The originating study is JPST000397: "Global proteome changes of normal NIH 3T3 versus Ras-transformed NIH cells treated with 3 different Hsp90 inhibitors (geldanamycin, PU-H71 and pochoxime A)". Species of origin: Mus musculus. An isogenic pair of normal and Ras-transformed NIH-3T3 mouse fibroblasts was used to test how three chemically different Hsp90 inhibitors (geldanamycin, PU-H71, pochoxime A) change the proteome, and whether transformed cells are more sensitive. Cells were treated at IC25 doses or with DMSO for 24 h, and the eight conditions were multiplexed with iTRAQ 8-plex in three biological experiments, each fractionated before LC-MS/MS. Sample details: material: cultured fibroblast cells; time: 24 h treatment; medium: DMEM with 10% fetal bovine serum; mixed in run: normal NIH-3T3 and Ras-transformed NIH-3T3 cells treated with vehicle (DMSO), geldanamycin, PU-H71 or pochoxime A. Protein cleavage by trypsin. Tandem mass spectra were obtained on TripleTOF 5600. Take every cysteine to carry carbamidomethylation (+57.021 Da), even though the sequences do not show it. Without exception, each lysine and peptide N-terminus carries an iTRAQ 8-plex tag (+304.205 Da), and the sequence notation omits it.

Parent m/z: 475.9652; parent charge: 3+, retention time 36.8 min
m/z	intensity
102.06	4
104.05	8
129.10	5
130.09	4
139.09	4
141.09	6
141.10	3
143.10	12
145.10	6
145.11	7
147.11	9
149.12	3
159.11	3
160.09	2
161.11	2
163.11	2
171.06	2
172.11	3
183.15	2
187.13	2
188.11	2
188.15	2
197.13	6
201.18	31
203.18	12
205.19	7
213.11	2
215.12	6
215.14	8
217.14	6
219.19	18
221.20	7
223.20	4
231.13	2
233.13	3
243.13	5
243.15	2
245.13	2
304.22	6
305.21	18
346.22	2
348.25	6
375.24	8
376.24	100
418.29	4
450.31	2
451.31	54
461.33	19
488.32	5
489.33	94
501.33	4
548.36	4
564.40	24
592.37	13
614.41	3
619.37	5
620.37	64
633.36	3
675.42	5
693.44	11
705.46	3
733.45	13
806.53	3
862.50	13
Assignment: ALMLELK
Assignment confidence: 0.99
Alternatives: none in contention
Modified residues: only the fixed ones
Theoretical neutral mass: 1424.8886 Da
Mass error: -10.4 ppm
Protein: Ubiquitin-conjugating enzyme E2 R2 (Ube2r2, Q6ZWZ2)
Location: 12-18
Precursor neutral mass: 1424.874 Da
Order not shown by the fragments: none
Peak identities: [(451.31, "y1+"), (564.40, "y2+"), (693.44, "y3+"), (376.24, "b1+"), (489.33, "b2+"), (620.37, "b3+"), (733.45, "b4+"), (862.50, "b5+"), (675.42, "y3-H2O+"), (348.25, "a1+"), (461.33, "a2+"), (592.37, "a3+"), (705.46, "a4+"), (102.06, "Imm-E"), (104.05, "Imm-M"), (305.21, "whole tag")]